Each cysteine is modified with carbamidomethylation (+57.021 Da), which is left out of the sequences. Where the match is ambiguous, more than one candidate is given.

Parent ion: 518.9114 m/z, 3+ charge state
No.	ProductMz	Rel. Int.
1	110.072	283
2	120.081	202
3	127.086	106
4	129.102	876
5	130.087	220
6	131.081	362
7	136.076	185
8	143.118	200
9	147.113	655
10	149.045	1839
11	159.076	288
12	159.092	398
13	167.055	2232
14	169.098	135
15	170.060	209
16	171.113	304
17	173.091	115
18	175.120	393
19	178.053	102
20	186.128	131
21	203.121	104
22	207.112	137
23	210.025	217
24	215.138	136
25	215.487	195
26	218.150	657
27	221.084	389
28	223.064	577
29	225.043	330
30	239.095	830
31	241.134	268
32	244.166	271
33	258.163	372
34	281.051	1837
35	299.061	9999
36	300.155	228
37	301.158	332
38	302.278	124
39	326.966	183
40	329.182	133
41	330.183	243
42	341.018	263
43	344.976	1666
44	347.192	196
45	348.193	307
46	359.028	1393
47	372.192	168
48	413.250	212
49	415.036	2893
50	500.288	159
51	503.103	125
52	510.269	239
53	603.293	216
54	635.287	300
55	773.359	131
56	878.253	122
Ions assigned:
m/z 110.07: immonium H
m/z 129.10: y1-H2O
m/z 130.09: y1-NH3
m/z 147.11: y1
m/z 159.09: immonium W
m/z 244.17: y2
m/z 258.16: a2
m/z 603.29: y11-CH4SO 2+
m/z 635.29: y11 2+
m/z 773.36: y7
Best candidate: WVMVEHHSSAM[Oxidation]PK [0.80]; alternatively WVM[Oxidation]VEHHSSAMPK [0.05]
Same sequence; the site is what is uncertain.
Precursor neutral mass: 1553.712 Da

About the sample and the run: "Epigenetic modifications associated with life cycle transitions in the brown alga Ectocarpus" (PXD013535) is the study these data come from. Biological source: Ectocarpus siliculosus. The protease used was trypsin. The instrument was Q Exactive HF-X, and the fragmentation method was HCD.